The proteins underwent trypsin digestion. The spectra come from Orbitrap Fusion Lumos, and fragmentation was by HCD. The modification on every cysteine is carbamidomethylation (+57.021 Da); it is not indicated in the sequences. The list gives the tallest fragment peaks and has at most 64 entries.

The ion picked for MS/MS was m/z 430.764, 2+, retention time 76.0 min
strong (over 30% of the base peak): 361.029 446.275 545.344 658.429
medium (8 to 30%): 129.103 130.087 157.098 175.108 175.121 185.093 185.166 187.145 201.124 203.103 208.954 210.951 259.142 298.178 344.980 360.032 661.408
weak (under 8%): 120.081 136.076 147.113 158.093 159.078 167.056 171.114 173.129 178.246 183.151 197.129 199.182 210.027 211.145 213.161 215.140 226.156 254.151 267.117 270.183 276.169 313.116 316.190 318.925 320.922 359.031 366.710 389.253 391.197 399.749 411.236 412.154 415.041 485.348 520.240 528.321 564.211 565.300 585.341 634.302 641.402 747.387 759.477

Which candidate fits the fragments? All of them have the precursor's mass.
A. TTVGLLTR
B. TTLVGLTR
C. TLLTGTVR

B, i.e. TTLVGLTR. Matching b and y ions: 6 for A, 9 for B and 3 for C.

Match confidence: 99%
Interpreted peaks:
129.103 int(VG-CO)
157.098 int(VG)
158.093 y1-NH3+
171.114 int(GL)
175.108 a2+
175.121 y1+
185.093 b2-H2O+
185.166 int(LV-CO)
187.145 int(TL-CO)
197.129 int(TL-H2O)
203.103 b2+
213.161 int(LV)
215.140 int(TL)
259.142 y2-NH3+
270.183 int(LVG)
276.169 y2+
298.178 b3-H2O+
316.190 b3+
389.253 y3+
446.275 y4+
528.321 y5-NH3+
545.344 y5+
641.402 y6-NH3+
658.429 y6+
759.477 y7+